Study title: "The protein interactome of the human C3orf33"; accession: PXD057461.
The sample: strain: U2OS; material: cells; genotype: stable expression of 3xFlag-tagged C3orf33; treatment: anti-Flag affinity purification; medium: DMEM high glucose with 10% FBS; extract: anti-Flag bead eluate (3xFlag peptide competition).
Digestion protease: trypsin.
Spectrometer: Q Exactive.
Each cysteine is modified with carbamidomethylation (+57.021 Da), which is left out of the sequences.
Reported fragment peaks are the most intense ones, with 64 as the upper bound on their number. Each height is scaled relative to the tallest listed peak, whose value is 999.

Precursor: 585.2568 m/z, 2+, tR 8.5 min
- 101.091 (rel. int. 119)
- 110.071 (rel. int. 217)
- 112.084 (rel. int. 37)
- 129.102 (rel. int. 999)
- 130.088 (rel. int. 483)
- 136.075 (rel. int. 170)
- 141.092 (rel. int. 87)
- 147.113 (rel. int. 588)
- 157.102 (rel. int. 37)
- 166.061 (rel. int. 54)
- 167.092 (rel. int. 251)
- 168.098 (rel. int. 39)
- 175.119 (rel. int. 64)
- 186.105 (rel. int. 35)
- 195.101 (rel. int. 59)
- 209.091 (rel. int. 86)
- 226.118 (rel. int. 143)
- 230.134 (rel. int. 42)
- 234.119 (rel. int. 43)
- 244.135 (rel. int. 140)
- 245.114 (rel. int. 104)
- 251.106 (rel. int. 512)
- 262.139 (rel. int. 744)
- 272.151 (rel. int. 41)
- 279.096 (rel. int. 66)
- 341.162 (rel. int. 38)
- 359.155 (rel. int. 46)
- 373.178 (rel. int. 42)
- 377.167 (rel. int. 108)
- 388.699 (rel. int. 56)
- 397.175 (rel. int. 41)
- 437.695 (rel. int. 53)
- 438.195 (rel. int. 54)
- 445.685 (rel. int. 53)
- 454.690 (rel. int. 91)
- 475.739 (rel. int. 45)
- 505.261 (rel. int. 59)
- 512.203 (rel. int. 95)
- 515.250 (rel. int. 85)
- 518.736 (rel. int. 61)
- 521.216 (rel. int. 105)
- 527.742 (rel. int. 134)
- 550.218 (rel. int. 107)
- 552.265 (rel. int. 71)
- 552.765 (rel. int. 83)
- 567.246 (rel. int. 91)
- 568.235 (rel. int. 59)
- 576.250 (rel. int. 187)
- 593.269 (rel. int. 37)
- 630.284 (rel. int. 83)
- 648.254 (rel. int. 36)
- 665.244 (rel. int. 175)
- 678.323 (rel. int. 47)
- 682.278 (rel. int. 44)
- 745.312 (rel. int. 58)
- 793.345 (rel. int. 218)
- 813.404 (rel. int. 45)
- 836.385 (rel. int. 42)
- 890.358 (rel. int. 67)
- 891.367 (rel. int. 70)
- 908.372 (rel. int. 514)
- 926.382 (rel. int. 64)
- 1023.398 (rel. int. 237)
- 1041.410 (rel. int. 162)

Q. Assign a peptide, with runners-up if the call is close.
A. DYDRDKDDK (prob. 99%)

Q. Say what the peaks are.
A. {"y1-18": 129.102, "y1-17": 130.088, "imm. Y": 136.075, "y1": 147.113, "y2-17": 245.114, "y2": 262.139, "b2": 279.096, "y3-18": 359.155, "y3": 377.167, "y6^2": 388.699, "b6^2": 397.175, "y7-17^2": 437.695, "y7-17^2 M+1": 438.195, "b7-18^2": 445.685, "b7^2": 454.690, "y4": 505.261, "b8^2": 512.203, "y8-18^2": 518.736, "y8^2": 527.742, "b4": 550.218, "precursor-18^2": 576.250, "b5": 665.244, "b6": 793.345, "b7-18": 890.358, "b7-18 M+1": 891.367, "b7": 908.372, "b8": 1023.398}

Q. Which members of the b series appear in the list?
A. b2, b4, b5, b6, b7 and b8.

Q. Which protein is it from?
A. Reticulocalbin-1 (RCN1, Q15293), residues 126 to 134.

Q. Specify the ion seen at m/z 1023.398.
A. The peak at m/z 1023.398 is b8: the first 8 residues (DYDRDKDD), charge 1+.

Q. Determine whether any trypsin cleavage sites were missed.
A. The enzyme failed to cut after R4 and K6, giving a count of 2.